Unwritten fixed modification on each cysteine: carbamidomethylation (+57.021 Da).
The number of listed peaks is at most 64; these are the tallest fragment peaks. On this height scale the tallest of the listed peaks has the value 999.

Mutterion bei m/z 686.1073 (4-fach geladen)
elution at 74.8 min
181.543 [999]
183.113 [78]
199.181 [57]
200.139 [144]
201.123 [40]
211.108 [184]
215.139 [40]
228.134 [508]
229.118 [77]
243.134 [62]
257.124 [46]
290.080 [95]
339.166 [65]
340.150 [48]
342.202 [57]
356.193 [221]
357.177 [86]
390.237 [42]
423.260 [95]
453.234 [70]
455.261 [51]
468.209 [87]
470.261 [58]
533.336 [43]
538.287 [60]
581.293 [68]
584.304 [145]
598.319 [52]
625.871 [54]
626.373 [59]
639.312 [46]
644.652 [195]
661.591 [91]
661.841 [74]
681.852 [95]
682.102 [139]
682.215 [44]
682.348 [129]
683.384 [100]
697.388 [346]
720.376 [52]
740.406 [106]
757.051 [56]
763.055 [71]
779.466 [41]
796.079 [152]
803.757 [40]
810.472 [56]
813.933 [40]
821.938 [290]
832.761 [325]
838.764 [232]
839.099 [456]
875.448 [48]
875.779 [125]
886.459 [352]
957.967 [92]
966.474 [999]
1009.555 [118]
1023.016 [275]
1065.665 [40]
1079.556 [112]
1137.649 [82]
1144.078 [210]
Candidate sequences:
#1 VQQVELICEYNDLKTELKDYLK, 0.99
Modifications: only the fixed ones; Elemental formula: C122H197N29O40S; Calculated monoisotopic mass: 2740.3993 Da; Precursor error: +0.3 ppm; Explained intensity: 73%; Bonds covered: 16 of 21; Protein match: Putative E3 ubiquitin-protein ligase UBR7 (UBR7, Q8N806); Species: Homo sapiens; Measured neutral mass: 2740.400 Da
Matched peaks:
200.139 → a2
201.123 → int(VE-28)
211.108 → b2-17
215.139 → int(EL-28)
228.134 → b2
229.118 → int(VE)
243.134 → int(EL)
257.124 → int(QQ)
290.080 → int(CE)
339.166 → b3-17
342.202 → int(VEL)
356.193 → b3
357.177 → int(QVE)
390.237 → y6^2
423.260 → y3
455.261 → b4
470.261 → int(QVEL)
538.287 → y4
584.304 → b5
625.871 → y10^2
626.373 → y10^2 isotope
644.652 → y15^3
681.852 → prec-17^4
682.102 → prec-17^4 isotope
682.348 → y16^3
683.384 → y11^2
697.388 → b6
740.406 → y12^2
763.055 → y18^3
779.466 → y6
796.079 → y19^3
810.472 → b7
821.938 → y13^2
838.764 → y20^3
839.099 → y20^3 isotope
886.459 → y14^2
957.967 → y15-17^2
966.474 → y15^2
1009.555 → y8
1023.016 → y16^2
1079.556 → y17^2
1137.649 → y9
1144.078 → y18^2

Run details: Sample: Homo sapiens. Proteasomes in HCT116 cells with a biotin-tagged RPN11 subunit were crosslinked in situ with SDA and UV light. Crosslinked proteasomes were pulled down and analysed by crosslinking mass spectrometry to map interactions. Crosslinked peptides were enriched by size-exclusion and strong cation exchange fractionation. For digestion, trypsin was used. Spectrometer: Orbitrap Eclipse.